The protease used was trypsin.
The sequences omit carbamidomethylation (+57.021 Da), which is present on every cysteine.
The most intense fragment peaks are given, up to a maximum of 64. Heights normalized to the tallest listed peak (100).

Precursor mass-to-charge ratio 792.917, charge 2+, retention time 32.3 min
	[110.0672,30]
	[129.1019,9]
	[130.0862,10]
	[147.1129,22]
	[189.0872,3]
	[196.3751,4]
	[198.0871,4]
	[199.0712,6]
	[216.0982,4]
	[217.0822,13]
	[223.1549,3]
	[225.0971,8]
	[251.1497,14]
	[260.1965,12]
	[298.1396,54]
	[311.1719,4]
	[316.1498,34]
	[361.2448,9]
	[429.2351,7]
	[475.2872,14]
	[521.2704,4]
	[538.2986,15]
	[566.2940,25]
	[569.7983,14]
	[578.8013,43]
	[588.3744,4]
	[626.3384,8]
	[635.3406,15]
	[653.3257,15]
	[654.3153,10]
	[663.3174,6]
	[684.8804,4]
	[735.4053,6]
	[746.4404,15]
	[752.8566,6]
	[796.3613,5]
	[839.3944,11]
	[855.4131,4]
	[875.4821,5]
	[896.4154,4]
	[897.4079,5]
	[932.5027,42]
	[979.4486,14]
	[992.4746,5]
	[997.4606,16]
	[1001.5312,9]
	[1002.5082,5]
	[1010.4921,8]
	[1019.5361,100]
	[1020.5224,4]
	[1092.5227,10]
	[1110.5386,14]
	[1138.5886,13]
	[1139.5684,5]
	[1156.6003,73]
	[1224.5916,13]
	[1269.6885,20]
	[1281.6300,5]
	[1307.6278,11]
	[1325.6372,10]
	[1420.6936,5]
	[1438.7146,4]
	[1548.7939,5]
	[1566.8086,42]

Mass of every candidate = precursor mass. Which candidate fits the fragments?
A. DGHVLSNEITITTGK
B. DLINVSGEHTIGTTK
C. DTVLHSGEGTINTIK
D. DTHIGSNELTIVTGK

C, sequence DTVLHSGEGTINTIK. Number of matched b and y ions: 3 for A, 3 for B, 28 for C and 5 for D.

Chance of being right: 99%
Fragment matches:
129.1019 y1-H2O
130.0862 y1-NH3
147.1129 y1
189.0872 a2
198.0871 int. NT-H2O
199.0712 b2-H2O
216.0982 int. NT
217.0822 b2
223.1549 int. LH-CO
225.0971 int. HS
251.1497 int. LH
260.1965 y2
298.1396 b3-H2O
316.1498 b3
361.2448 y3
429.2351 b4
475.2872 y4
538.2986 a5
566.2940 b5
569.7983 y11-H2O(2+)
578.8013 y11(2+)
588.3744 y5
626.3384 y12-H2O(2+)
635.3406 y12(2+)
653.3257 b6
654.3153 b13-H2O(2+)
663.3174 b13(2+)
684.8804 y13(2+)
735.4053 y14(2+)
746.4404 y7
839.3944 b8
875.4821 y8
896.4154 b9
932.5027 y9
979.4486 b10-H2O
997.4606 b10
1001.5312 y10-H2O
1002.5082 y10-NH3
1019.5361 y10
1092.5227 b11-H2O
1110.5386 b11
1138.5886 y11-H2O
1139.5684 y11-NH3
1156.6003 y11
1224.5916 b12
1269.6885 y12
1307.6278 b13-H2O
1325.6372 b13
1420.6936 b14-H2O
1438.7146 b14